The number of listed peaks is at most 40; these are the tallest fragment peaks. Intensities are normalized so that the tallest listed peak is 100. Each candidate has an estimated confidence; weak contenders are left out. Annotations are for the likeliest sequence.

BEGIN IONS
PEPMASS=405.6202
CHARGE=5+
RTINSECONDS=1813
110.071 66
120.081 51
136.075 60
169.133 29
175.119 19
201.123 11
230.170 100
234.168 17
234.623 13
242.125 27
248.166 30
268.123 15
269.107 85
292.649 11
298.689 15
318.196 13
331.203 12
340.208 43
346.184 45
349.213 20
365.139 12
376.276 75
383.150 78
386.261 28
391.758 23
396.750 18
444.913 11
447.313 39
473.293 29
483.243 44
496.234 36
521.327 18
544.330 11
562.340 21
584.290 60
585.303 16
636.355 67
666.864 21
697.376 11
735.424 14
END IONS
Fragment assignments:
y1 +R 175.119
y3 +GN 346.184
y4 +H 483.243
y4^2 242.125
y5 +T 584.290
y5^2 292.649
y6 +I 697.376
y9^2 +YK[TMT6plex]D 666.864
y9^3 444.913
b2 +MH 269.107
b3 +N 383.150
b4 +I 496.234
b3-H2O 365.139
internal K[TMT6plex]D 473.293
internal YK[TMT6plex] 521.327
internal YK[TMT6plex]D 636.355
internal VYK[TMT6plex]D 735.424
imm H 110.071
imm Y 136.075
tag ion 230.170
Candidate peptides:
1. MHNIPVYK[TMT6plex]DITHGNR (0.99)
Monoisotopic mass: 2023.0625 Da | Mass error: +1.1 ppm | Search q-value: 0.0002 | Species: Homo sapiens | Residues whose order the peaks leave open: M1-H2, P5-V6, Y7-D9, G13-N14

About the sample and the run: Sample species: Homo sapiens. Sample details: material: cultured cells. Proteins were cut into peptides with trypsin. Measured on Orbitrap Fusion Lumos (HCD).